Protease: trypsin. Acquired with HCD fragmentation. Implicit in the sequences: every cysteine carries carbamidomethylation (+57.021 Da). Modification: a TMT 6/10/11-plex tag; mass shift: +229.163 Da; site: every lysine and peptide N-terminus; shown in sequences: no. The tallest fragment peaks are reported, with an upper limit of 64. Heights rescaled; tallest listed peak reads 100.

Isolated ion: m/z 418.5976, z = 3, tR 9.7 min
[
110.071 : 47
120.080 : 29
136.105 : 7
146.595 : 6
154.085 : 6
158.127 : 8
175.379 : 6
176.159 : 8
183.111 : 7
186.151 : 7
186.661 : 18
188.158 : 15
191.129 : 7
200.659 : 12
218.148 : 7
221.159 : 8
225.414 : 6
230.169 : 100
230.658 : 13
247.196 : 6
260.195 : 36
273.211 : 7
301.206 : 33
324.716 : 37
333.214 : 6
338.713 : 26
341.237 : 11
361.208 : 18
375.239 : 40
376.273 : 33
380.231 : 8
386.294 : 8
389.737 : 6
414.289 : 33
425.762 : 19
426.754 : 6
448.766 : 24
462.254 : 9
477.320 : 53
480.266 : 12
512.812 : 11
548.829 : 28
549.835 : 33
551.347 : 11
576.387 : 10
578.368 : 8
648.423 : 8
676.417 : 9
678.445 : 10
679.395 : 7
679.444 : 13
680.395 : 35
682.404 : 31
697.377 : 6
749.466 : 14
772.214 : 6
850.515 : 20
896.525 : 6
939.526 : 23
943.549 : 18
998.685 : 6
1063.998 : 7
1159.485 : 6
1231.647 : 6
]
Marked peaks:
| m/z | ion |
|---|---|
| 230.169 | intact tag |
| 273.211 | a1 |
| 301.206 | b1 |
| 376.273 | y1 |
| 386.294 | a2 |
| 414.289 | b2 |
| 477.320 | y2 |
| 578.368 | y3 |
| 648.423 | a4 |
| 676.417 | b4 |
Call: AIVYTTK
Conf.: 98%
Also possible: none
Error: -6.9 ppm | Share of listed intensity explained: 27% | Bond coverage: 5 of 6 | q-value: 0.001 | Measured neutral mass: 1252.771 Da | Residues whose order the peaks leave open: V3-Y4